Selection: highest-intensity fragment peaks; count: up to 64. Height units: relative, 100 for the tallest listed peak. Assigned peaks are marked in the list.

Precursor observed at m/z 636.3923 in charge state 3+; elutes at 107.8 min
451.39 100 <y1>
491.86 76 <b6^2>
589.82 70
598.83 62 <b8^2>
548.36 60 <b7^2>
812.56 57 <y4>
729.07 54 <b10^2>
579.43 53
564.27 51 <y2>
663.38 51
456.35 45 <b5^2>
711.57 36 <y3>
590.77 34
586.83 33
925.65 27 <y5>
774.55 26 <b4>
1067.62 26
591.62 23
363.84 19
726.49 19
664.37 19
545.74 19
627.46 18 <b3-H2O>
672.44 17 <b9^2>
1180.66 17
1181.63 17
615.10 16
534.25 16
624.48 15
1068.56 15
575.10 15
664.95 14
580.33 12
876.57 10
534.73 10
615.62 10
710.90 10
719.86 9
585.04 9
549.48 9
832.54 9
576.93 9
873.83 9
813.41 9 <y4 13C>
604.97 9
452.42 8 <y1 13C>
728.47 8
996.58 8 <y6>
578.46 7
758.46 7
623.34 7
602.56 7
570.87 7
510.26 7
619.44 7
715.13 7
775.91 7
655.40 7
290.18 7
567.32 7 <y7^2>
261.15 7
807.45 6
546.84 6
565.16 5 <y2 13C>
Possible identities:
1. [+304.2071]-INIEHALTFLK[+304.2071] (prob. 99%)
Chemical formula: C77[13C]14H149N17[15N]4O22 | Theoretical neutral mass: 1906.1537 Da | Cleavages seen: 7 of 10 | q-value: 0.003 | Species: Mus musculus | Neutral mass: 1906.155 Da | Order not shown by the fragments: I1-E4

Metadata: Derived from Mus musculus. Experimental condition: material: retina; mixed conditions: nine mouse strains at 4, 12 and 18 months, both sexes, plus pooled carrier channel. Digestion enzyme: trypsin. Instrument and fragmentation method: Orbitrap Eclipse, CID. Low-resolution MS/MS; allow 0.5 m/z on fragment masses.